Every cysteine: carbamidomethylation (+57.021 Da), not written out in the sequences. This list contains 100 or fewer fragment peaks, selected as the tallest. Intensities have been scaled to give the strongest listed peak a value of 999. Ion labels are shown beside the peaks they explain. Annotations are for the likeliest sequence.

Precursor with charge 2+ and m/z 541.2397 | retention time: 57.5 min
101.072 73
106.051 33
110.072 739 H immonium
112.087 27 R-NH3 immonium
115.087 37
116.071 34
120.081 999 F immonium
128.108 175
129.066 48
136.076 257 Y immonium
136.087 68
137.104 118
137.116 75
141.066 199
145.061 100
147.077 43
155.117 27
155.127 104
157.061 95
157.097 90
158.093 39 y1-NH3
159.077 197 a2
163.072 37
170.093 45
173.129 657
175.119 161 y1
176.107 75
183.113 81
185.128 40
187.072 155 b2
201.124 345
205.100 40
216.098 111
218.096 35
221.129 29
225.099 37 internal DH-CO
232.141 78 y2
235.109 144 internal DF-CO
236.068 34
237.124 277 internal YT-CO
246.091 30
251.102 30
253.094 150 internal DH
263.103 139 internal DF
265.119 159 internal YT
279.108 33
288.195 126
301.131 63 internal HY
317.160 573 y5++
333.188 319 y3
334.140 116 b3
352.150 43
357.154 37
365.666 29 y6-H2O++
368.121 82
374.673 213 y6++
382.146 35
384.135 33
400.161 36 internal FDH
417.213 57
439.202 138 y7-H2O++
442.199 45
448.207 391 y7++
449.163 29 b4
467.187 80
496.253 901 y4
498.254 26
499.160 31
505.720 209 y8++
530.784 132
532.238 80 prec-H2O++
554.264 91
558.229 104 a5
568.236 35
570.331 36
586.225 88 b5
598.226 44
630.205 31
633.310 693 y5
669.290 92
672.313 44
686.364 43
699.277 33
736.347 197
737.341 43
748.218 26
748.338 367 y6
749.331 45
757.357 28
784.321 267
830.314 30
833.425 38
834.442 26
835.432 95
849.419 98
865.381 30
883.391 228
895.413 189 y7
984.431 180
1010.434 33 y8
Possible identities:
- ADFDHYTGR, 0.99
Calculated mass: 1080.4625 Da
Precursor mass error: +2.2 ppm
Intensity explained: 60%
Protein: Pleckstrin homology-like domain family B member 2 (PHLDB2, Q86SQ0)
Protein's organism: Homo sapiens
Measured neutral mass: 1080.465 Da
Residues the ladder does not order: none

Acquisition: Derived from Homo sapiens. The sample: material: cultured cells; method: SILAC triplex (light, medium, heavy), Q Exactive HCD DDA; mixed cell types: embryonic stem cells, embryonic stem cell-derived MSC, bone marrow-derived MSC; extract: chromatin-bound protein fraction; fraction: 4. The proteins were cleaved with trypsin. Fragment ions were generated by HCD.